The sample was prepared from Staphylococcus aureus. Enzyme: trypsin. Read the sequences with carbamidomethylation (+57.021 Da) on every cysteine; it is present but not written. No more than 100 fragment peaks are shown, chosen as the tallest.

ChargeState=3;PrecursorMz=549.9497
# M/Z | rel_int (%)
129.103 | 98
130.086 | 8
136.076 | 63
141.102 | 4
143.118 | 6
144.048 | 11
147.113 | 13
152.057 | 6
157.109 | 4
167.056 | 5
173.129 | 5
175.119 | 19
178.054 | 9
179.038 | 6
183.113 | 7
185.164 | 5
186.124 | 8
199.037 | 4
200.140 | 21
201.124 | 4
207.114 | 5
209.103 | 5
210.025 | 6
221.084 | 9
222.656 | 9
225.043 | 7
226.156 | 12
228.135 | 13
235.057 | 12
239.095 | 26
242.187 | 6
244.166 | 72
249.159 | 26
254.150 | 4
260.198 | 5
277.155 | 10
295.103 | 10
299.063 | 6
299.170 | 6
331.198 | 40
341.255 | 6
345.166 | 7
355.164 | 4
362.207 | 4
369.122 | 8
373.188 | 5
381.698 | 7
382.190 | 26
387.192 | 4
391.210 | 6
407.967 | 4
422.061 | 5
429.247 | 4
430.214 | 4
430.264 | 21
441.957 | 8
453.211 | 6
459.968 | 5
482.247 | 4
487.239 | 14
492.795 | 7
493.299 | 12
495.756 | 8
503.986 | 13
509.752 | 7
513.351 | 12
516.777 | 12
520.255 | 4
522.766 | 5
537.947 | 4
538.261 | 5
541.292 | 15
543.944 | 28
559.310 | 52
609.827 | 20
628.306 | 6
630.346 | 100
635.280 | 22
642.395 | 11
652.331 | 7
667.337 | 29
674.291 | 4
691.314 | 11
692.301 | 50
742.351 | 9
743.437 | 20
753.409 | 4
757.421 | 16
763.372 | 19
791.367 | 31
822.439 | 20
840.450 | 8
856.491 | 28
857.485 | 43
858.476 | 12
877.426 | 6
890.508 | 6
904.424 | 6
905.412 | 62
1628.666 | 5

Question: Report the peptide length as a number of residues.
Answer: The peptide has 15 residues.

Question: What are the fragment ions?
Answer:
147.113,y_1
244.166,y_2
331.198,y_3
430.264,y_4
559.310,y_5
630.346,y_6
743.437,y_7
391.210,b_3
520.255,b_4
635.280,b_5
692.301,b_6
791.367,b_7
905.412,b_8
453.211,b_8 2+
509.752,b_9 2+
129.103,y_1-H2O
130.086,y_1-NH3
226.156,y_2-H2O
541.292,y_5-H2O
840.450,y_8-NH3
674.291,b_6-H2O
207.114,a_2
763.372,a_7
543.944,precursor-H2O 3+
200.140,NL-CO internal
228.135,NL internal
299.170,NLA internal
136.076,immonium Y

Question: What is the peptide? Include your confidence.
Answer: YAREN[Deamidated]GVNLAEVSPK
Posterior probability: 99%
Alternative assignments: n/a

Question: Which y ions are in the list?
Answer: y1, y2, y3, y4, y5, y6 and y7.

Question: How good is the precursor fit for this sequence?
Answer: The m/z calculates to 549.9494, so the error is +0.5 ppm.

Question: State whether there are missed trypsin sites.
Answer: 1, C-terminal to R3.